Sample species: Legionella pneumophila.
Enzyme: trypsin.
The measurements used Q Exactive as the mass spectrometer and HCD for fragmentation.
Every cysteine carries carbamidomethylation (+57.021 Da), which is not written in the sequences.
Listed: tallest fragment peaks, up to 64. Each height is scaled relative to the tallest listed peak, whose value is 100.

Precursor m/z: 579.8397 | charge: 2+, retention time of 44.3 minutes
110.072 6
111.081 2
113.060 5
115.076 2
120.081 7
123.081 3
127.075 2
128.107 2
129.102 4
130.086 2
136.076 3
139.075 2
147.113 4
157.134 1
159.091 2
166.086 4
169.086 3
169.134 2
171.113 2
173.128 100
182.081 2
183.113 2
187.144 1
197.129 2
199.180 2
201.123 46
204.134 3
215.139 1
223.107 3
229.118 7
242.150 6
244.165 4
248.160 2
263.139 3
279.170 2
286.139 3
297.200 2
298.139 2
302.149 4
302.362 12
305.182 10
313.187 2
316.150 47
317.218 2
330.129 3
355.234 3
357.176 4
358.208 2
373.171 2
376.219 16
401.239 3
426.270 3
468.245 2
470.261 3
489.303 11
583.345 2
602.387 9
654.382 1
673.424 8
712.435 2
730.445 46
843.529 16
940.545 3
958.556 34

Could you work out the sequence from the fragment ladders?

For precursor m/z 579.8397 and charge 2+: neutral mass 1157.665 Da.

Reading from the C-terminal end, the y series starts at water plus a proton (19.018):
y1 147.113: +128.095 = K
y2 248.160: +101.047 = T
y3 305.182: +57.022 = G
y4 376.219: +71.037 = A
y5 489.303: +113.084 = L/I
y6 602.387: +113.084 = L/I
y7 673.424: +71.037 = A
y8 730.445: +57.021 = G
y9 843.529: +113.084 = L/I
y10 958.556: +115.027 = D
Delta mass, final y ion to intact peptide (MH+): 200.12 = a gap (could be L/I + S, or T + V, in either order)

Series: b; read from: N-terminus; start: a proton (1.007):
b2 201.123: +200.116 = a gap (could be L/I + S, or T + V, in either order)
b3 316.150: +115.027 = D

From these steps alone: <gap 200.116>DLGALLAGTK. Leu and Ile weigh the same, so both are written L.

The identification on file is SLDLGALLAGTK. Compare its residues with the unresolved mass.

- SL: calculated 200.116, observed 200.116
The peptide's calculated mass is 1157.666 Da.

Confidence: 0.99
Explained peaks:
129.102: y1-18
130.086: y1-17
147.113: y1
171.113: int LG
173.128: a2
183.113: b2-18
201.123: b2
229.118: int LD
242.150: int LGA
248.160: y2
286.139: int DLG
298.139: b3-18
305.182: y3
316.150: b3
355.234: int LGAL
357.176: int DLGA
358.208: y4-18
376.219: y4
468.245: b5-18
489.303: y5
602.387: y6
673.424: y7
712.435: y8-18
730.445: y8
843.529: y9
940.545: y10-18
958.556: y10